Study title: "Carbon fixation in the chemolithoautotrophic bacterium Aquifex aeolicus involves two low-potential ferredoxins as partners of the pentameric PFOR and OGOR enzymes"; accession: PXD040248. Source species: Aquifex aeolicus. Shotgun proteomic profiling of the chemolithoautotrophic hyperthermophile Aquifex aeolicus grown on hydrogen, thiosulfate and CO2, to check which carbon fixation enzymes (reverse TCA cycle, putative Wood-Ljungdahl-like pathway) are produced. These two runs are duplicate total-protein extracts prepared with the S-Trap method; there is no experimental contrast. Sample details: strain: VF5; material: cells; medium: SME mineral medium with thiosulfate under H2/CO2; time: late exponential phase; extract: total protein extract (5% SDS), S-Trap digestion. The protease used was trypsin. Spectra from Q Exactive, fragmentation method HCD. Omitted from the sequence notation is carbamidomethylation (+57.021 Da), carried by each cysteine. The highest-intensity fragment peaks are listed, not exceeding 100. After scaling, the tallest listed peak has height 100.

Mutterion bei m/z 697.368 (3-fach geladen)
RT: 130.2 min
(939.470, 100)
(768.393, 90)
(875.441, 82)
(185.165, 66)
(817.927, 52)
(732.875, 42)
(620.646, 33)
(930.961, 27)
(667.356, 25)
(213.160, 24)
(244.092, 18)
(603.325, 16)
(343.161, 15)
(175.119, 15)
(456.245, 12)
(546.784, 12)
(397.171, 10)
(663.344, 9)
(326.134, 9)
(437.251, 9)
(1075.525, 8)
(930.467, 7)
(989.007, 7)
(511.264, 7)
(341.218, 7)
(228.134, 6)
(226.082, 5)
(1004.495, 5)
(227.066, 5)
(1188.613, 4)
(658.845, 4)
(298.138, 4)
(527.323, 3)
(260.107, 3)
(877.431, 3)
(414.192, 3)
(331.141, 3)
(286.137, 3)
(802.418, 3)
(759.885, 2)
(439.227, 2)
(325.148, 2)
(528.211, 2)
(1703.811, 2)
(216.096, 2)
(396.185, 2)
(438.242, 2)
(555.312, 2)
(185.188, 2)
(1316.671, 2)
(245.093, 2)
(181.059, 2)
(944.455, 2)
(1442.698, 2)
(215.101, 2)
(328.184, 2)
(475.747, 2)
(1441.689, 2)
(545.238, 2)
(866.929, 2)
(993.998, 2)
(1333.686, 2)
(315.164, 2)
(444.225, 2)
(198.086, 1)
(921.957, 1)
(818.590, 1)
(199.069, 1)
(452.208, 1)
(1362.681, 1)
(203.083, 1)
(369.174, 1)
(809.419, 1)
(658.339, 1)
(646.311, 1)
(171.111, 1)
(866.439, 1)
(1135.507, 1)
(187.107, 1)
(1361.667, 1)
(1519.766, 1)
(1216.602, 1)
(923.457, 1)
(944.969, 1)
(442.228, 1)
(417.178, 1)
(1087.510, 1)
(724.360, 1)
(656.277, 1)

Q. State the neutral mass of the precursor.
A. 2089.082 Da; that is (m/z − 1.00728) times 3.

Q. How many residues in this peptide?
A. Residues: 18.

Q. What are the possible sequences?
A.
#1 LVQDVAMQIAAMRPEYVR 0.99

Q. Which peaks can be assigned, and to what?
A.
939.470,y16^2+
768.393,y13^2+
875.441,y15^2+
185.165,a2
817.927,y14^2+
732.875,y12^2+
930.961,y16-NH3^2+
667.356,y11^2+
213.160,b2
244.092,internal-QD
603.325,y10^2+
343.161,internal-VQD
175.119,y1
456.245,b4
546.784,y9^2+
663.344,y5
437.251,y3
1075.525,y9-NH3
930.467,y16-H2O^2+
989.007,y17^2+
511.264,y8^2+
341.218,b3
228.134,internal-VQ
1004.495,y8-NH3
1188.613,y10-NH3
658.845,y11-NH3^2+
260.107,internal-MQ
331.141,internal-AMQ
286.137,internal-DVA
802.418,y6-NH3
759.885,y13-NH3^2+
216.096,internal-QD-CO
555.312,b5
1316.671,y11-NH3
215.101,internal-DV
475.747,y7^2+
866.929,y15-NH3^2+
444.225,internal-AMQI
203.083,internal-AM
809.419,y14-NH3^2+
866.439,y15-H2O^2+
187.107,internal-DV-CO
442.228,internal-VQDV
417.178,internal-DVAM
724.360,y12-NH3^2+

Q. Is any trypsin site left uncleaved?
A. None were missed.

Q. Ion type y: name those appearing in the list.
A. y1, y3, y5, y7, y8, y9, y10, y11, y12, y13, y14, y15, y16 and y17.

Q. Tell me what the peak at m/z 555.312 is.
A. The signal at m/z 555.312 corresponds to b5, namely the first 5 residues (LVQDV), charge 1+.